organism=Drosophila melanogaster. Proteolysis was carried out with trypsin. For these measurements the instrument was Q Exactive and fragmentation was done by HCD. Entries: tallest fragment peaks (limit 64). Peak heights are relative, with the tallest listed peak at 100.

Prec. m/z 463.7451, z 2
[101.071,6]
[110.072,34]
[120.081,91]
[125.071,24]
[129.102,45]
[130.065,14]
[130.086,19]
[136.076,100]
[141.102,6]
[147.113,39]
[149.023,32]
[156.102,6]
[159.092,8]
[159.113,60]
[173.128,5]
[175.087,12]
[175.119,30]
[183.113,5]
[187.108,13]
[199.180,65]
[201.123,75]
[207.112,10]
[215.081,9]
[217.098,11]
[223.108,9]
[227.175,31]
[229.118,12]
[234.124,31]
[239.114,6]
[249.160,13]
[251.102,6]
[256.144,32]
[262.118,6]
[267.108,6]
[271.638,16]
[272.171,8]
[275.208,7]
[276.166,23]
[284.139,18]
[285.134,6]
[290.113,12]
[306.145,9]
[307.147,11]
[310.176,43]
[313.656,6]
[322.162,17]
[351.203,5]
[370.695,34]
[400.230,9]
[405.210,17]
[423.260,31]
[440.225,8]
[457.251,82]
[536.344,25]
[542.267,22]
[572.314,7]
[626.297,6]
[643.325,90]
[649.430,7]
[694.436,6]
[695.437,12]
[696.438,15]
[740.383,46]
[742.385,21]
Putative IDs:
1. SVPWGPQR [very high, 99%]
Molecular formula: C42H63N13O11
Precursor error: -1.5 ppm
Intensity explained: 26%
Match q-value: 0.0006
Species: Drosophila melanogaster
Neutral mass: 925.476 Da
Labelled peaks: 101.07 immonium Q; 159.09 immonium W; 159.11 a2; 175.12 y1; 187.11 b2; 313.66 y5-NH3++; 370.70 y6++; 400.23 y3; 440.23 y4-NH3; 457.25 y4; 643.33 y5; 740.38 y6